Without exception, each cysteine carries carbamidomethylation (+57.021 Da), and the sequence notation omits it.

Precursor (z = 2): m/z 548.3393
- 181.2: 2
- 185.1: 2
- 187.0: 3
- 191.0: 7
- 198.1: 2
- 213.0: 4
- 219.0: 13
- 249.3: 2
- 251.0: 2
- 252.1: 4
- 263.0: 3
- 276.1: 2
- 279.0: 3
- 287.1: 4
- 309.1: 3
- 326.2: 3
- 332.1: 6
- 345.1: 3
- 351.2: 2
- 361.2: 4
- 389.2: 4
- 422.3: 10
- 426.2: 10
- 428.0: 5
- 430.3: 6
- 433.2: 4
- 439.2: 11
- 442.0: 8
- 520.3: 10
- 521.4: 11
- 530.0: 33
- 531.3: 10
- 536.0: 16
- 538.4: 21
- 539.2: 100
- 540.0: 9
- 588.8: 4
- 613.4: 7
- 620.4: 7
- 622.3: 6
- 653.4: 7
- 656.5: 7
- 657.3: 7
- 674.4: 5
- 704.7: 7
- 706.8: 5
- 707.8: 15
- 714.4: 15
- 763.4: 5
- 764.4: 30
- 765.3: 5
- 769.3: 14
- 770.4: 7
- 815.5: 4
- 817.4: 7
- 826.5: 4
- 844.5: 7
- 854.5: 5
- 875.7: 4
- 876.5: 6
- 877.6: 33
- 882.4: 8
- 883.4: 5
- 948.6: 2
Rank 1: FALGSVVAVTK(+4) - 0.99
Modified residues: a SILAC label on K11
Elemental formula: C51H82[2H]4N12O14
Mass error: +0.3 ppm
Protein: Exosome complex component 10 (EXOSC10, Q01780)
Position in protein: 38-48
Species: Homo sapiens
Observed mass: 1094.664 Da
Order not fixed by the main ion series: T10-K11
Fragment annotation: y(3) at 351.2; y(4) at 422.3; y(5) at 521.4; y(6) at 620.4; y(8) at 764.4; y(9) at 877.6; y(9)^2 at 439.2; y(10) at 948.6; b(2) at 219.0; b(3) at 332.1; b(4) at 389.2; b(7) at 674.4; b(9) at 844.5; b(7)-H2O at 656.5; b(9)-H2O at 826.5; a(2) at 191.0; a(4) at 361.2; precursor-H2O^2 at 539.2; y(8) 13C at 765.3

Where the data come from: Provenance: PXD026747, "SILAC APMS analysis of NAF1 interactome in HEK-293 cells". Taxonomy: Homo sapiens. Sample details: strain: Flp-In T-REx 293; material: cells; time: 3 h induction. Digest: trypsin. Instrument for these spectra: LTQ Orbitrap Elite. Fragment masses are of low resolution, good to about 0.5 m/z.